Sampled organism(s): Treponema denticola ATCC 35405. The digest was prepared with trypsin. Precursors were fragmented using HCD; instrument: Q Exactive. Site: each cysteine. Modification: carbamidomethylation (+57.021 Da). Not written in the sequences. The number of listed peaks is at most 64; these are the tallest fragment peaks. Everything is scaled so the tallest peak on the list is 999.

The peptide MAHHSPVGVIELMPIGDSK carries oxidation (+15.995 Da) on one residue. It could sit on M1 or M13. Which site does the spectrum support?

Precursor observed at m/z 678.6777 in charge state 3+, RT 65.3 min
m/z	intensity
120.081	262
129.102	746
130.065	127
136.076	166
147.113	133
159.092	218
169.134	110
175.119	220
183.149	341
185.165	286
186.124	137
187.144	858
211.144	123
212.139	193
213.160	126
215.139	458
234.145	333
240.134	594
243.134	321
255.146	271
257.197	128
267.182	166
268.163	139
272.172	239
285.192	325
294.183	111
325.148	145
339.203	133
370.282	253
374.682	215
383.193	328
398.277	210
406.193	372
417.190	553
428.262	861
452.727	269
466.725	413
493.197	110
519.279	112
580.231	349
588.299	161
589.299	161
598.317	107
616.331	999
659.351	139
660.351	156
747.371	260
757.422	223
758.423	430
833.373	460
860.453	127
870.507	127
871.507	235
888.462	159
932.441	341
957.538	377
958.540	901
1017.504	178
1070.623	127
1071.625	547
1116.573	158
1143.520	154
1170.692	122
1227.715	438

The peptide is M(ox)AHHSPVGVIELMPIGDSK, with the modification on M1. Compatible with b8++ at 417.190, b9++ at 466.725 and b8 at 833.373: M1. Not compatible: M13.

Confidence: 0.99
Annotated peaks:
y1: 147.11
y2: 234.15
y4: 406.19
y5: 519.28
y6: 616.33
y7: 747.37
y8: 860.45
b4: 493.20
b5: 580.23
b8: 833.37
b8++: 417.19
b9: 932.44
b9++: 466.73
y1-H2O: 129.10
y6-H2O: 598.32
int(PIGD): 383.19